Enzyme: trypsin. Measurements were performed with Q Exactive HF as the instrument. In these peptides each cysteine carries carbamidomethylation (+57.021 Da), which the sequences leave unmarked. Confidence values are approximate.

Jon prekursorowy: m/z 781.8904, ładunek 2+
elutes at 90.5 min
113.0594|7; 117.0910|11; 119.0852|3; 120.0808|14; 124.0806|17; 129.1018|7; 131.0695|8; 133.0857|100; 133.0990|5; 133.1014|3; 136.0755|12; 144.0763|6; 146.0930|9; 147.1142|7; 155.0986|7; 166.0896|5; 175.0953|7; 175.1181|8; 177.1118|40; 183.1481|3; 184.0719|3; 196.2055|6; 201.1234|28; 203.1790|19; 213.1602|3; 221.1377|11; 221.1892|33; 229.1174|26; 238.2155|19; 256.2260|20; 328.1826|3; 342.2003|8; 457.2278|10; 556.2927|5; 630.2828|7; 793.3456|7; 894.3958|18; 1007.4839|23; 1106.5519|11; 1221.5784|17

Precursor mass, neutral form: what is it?
Take the m/z, subtract 1.00728, multiply what remains by 2, and you get 1561.766 Da.

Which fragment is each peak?
136.0755 = immonium Y, 175.1181 = y(1), 201.1234 = a(2), 229.1174 = b(2), 328.1826 = int. LDV, 342.2003 = b(3), 457.2278 = b(4), 556.2927 = b(5), 630.2828 = y(4), 793.3456 = y(5), 894.3958 = y(6), 1007.4839 = y(7), 1106.5519 = y(8), 1221.5784 = y(9)

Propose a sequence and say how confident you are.
DLLDVLTYYYER
P(correct): 99%
Competing matches: none